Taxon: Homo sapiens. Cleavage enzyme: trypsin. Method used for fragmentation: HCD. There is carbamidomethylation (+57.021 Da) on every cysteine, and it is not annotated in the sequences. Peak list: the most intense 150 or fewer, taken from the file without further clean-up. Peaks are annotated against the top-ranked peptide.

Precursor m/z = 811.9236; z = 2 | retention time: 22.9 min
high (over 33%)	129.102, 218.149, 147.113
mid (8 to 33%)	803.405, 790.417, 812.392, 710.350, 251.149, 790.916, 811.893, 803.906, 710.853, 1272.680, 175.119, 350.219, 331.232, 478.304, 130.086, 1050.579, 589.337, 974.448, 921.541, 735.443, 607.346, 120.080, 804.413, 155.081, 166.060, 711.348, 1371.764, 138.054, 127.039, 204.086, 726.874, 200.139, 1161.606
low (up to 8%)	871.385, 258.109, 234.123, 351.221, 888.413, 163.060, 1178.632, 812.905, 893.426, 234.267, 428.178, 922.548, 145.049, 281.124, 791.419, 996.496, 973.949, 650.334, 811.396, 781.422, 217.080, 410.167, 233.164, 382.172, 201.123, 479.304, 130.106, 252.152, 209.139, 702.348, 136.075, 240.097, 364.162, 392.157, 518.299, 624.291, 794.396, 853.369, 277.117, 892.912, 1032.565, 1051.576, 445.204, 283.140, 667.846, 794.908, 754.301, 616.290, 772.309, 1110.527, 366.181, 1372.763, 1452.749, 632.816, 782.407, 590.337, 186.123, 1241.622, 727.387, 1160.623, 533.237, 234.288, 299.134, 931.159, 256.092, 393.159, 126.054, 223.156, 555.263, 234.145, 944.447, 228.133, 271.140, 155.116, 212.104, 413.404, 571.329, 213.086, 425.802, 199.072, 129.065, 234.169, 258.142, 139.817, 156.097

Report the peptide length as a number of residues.
14 residues.

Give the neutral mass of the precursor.
Subtract 1.00728 from the m/z and multiply the result by 2: 1621.833 Da.

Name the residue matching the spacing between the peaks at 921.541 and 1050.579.
The observed gap, 129.038, agrees with the residue mass of glutamate (E), 129.043.

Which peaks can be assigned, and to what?
y1-H2O (129.102); y2 (218.149); y1 (147.113); p-NH3^2+ (803.405); p-NH3^2+ isotope (803.906); y3 (331.232); y4 (478.304); y1-NH3 (130.086); y9 (1050.579); y5-H2O (589.337); y8 (921.541); y6 (735.443); y5 (607.346); immonium F (120.080); p-NH3^2+ 2nd isotope (804.413); y2-H2O (200.139); y10-NH3 (1161.606); b8-NH3 (871.385); b8 (888.413); y10 (1178.632); b4-NH3 (428.178); y8 isotope (922.548); y2-NH3 (201.123); y4 isotope (479.304); y1-H2O isotope (130.106); internal KEFL (518.299); y9-H2O (1032.565); y9 isotope (1051.576); b4 (445.204); b7-NH3 (772.309); y5-H2O isotope (590.337); y10-H2O (1160.623); b3-NH3 (299.134); b2-NH3 (212.104)

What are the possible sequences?
[+43.0058]-KGSEQESVKEFLAK, 0.99